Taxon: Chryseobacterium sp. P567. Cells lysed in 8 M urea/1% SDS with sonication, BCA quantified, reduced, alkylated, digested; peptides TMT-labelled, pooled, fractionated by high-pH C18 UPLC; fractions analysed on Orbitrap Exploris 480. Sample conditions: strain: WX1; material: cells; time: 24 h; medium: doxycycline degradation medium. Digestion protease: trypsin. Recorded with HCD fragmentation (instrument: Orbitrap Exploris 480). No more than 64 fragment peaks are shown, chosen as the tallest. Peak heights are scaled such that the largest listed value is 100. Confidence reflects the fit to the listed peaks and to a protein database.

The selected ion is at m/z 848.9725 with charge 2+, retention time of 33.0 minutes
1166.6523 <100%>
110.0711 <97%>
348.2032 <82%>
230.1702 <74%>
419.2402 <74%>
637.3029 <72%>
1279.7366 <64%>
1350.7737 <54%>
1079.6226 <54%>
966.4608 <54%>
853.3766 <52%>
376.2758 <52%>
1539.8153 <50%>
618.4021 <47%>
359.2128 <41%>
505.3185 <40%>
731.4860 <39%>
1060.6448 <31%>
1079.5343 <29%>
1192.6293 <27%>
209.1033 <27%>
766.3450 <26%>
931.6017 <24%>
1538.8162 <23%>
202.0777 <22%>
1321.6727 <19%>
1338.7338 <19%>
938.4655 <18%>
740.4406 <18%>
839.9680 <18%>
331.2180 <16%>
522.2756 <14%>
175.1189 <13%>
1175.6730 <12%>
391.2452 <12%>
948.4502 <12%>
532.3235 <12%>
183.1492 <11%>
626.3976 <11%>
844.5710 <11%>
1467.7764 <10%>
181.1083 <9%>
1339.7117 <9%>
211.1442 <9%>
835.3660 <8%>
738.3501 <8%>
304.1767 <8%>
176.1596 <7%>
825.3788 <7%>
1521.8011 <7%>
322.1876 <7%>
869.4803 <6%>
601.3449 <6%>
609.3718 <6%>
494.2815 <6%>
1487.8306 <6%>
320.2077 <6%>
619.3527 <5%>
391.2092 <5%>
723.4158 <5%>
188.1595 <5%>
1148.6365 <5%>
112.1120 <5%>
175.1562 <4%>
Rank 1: (tmt)-EYDESIIIEK(tmt)
Assignment confidence: 99%
Mods: a TMT 6/10/11-plex tag on the N-terminus and a TMT 6/10/11-plex tag on K10
Molecular formula: C71[13C]8H127N13[15N]2O25
Calculated mass: 1695.9337 Da
Matched intensity: 46%
Residues the ladder does not order: none
Identified fragments: 376.28 y1; 505.32 y2; 618.40 y3; 731.49 y4; 844.57 y5; 931.60 y6; 1060.64 y7; 1175.67 y8; 1338.73 y9; 359.21 b1; 522.28 b2; 637.30 b3; 766.35 b4; 853.38 b5; 966.46 b6; 1192.63 b8; 1321.67 b9; 835.37 b5-H2O; 948.45 b6-H2O; 331.22 a1; 494.28 a2; 738.35 a4; 825.38 a5; 938.47 a6; 839.97 precursor-H2O^2; 230.17 whole tag